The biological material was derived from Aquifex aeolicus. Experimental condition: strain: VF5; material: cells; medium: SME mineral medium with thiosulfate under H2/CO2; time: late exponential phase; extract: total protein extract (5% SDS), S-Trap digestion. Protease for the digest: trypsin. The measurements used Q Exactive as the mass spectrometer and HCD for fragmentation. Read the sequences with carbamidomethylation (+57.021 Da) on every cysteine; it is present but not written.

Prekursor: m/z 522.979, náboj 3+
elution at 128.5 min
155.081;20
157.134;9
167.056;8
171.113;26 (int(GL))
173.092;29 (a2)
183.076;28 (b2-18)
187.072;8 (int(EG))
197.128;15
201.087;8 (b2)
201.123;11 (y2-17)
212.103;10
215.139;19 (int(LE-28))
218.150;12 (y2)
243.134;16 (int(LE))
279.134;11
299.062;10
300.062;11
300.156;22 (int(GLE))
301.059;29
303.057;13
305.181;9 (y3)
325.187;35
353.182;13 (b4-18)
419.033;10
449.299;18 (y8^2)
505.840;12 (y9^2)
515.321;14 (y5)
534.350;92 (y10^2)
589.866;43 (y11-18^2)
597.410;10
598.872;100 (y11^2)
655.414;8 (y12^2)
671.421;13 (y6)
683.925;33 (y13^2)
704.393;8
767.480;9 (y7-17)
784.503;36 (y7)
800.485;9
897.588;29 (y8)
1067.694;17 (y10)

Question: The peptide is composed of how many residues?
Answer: 15 residues in total.

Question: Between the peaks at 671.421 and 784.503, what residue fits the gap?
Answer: Spacing 113.082 -> leucine or isoleucine (L/I), residue mass 113.084.

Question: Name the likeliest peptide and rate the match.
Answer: EAGLEGLILRPLSAK, secure

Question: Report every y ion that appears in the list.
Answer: y2, y3, y5, y6, y7, y8, y9, y10, y11, y12 and y13.

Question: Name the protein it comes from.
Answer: Thil AANH domain-containing protein (aq_898, O67046), residues 147 to 161.